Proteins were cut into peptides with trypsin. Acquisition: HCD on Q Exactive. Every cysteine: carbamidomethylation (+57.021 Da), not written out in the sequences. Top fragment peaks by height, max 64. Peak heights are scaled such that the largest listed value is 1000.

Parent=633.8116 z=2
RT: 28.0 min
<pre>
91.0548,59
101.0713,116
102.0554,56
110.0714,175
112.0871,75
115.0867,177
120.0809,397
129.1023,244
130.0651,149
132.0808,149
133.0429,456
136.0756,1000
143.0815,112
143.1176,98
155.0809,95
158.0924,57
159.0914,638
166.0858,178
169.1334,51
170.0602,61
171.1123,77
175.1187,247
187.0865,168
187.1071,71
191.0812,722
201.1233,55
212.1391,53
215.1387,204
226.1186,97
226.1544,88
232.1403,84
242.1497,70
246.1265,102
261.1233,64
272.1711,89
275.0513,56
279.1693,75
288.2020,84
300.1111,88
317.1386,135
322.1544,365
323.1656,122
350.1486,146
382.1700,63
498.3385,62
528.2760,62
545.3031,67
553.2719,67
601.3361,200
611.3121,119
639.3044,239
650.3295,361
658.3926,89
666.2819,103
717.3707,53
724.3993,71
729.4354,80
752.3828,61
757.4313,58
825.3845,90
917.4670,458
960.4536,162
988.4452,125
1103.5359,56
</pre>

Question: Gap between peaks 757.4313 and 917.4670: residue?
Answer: The gap amounts to 160.0357; the matching residue is cysteine (C) with carbamidomethylation at residue mass 160.0306.

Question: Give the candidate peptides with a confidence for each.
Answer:
1) YWCRPPQIF [99%]

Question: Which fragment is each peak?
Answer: y1 = 166.09, y2 = 279.17, y5 = 601.34, y6 = 757.43, y7 = 917.47, y8 = 1103.54, b2 = 350.15, b4 = 666.28, b5^2 = 382.17, b7 = 988.45, a2 = 322.15, a7 = 960.45, Imm-Q = 101.07, Imm-R-NH3 = 112.09, Imm-F = 120.08, Imm-C(cam) = 133.04, Imm-Y = 136.08, Imm-W = 159.09

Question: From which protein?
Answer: CMRF35-like molecule 8 (CD300A, Q9UGN4), residues 48 to 56.